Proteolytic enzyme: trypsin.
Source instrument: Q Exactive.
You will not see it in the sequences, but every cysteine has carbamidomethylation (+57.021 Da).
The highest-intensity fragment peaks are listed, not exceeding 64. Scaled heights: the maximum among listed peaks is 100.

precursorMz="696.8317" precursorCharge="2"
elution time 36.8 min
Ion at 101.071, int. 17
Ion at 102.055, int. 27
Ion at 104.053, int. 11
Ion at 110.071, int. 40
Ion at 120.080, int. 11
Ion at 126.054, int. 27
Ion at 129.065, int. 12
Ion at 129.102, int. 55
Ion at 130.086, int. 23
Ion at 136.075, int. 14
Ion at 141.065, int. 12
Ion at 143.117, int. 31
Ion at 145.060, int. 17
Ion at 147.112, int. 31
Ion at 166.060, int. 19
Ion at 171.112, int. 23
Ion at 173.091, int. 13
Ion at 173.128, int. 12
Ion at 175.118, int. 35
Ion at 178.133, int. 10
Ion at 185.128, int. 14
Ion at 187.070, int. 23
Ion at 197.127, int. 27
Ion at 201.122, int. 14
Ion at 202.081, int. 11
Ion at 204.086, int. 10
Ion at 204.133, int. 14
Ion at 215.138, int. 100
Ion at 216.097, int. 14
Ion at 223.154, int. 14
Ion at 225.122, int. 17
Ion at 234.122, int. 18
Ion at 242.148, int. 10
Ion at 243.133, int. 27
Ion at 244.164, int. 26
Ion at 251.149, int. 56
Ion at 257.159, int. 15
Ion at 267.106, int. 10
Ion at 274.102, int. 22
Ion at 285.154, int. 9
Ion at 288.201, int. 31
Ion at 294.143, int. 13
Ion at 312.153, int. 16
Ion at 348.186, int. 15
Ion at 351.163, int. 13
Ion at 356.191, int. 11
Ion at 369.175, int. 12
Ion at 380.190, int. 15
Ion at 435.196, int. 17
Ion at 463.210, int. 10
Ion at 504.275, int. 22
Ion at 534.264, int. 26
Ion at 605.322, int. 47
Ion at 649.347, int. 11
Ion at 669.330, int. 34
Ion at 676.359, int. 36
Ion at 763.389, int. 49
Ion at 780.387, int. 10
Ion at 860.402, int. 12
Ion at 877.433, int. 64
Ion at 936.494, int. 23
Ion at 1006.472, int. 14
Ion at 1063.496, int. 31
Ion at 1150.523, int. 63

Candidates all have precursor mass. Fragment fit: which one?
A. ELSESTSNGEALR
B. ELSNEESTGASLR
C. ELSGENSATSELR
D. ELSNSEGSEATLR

Answer: C
Matching the b and y ions to the spectrum gives 5 for A, 5 for B, 11 for C and 6 for D.

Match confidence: very strong
Fragment annotation: y1 at 175.118 | y2 at 288.201 | y4 at 504.275 | y5 at 605.322 | y6 at 676.359 | y7 at 763.389 | y8 at 877.433 | y9 at 1006.472 | y10 at 1063.496 | y11 at 1150.523 | b2 at 243.133 | y8-NH3 at 860.402 | b2-H2O at 225.122 | b3-H2O at 312.153 | b4-H2O at 369.175 | a1 at 102.055 | a2 at 215.138 | int(SG) at 145.060 | int(AT) at 173.091 | int(LS-CO) at 173.128 | int(GE) at 187.070 | int(LS) at 201.122 | int(NS) at 202.081 | int(SGE) at 274.102